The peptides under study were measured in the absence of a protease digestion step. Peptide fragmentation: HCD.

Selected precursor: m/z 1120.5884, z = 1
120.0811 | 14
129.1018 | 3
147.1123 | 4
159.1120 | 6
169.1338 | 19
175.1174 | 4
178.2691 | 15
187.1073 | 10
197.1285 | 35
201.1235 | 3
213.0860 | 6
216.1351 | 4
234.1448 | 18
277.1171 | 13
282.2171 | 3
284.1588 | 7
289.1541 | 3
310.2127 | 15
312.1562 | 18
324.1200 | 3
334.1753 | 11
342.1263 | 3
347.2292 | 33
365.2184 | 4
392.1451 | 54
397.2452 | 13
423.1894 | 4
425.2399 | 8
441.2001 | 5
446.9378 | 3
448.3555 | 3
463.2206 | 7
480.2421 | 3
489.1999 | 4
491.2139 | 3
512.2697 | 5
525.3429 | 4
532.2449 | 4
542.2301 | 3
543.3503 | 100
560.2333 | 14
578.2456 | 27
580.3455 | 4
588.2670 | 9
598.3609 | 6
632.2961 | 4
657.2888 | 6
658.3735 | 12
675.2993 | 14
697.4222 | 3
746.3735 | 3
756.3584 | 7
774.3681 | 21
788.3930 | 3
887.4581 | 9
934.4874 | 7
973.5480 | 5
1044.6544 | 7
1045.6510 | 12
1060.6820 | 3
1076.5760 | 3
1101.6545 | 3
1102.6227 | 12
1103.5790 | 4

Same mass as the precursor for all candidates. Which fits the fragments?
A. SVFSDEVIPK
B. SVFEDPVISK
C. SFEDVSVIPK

SVFEDPVISK, labeled B.

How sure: confident, 99%
Fragment annotation: 120.0811 [imm(F)], 129.1018 [y(1)-H2O], 147.1123 [y(1)], 159.1120 [a(2)], 169.1338 [internal PV-CO], 187.1073 [b(2)], 197.1285 [internal PV], 201.1235 [internal IS], 213.0860 [internal DP], 216.1351 [y(2)-H2O], 234.1448 [y(2)], 277.1171 [internal FE], 310.2127 [internal PVI], 312.1562 [internal DPV], 334.1753 [b(3)], 347.2292 [y(3)], 392.1451 [internal FED], 397.2452 [internal PVIS], 425.2399 [internal DPVI], 441.2001 [internal EDPV], 463.2206 [b(4)], 489.1999 [internal FEDP], 491.2139 [internal VFED], 525.3429 [y(5)-H2O], 543.3503 [y(5)], 560.2333 [b(5)-H2O], 578.2456 [b(5)], 657.2888 [b(6)-H2O], 658.3735 [y(6)], 675.2993 [b(6)], 746.3735 [a(7)], 756.3584 [b(7)-H2O], 774.3681 [b(7)], 887.4581 [b(8)], 934.4874 [y(8)]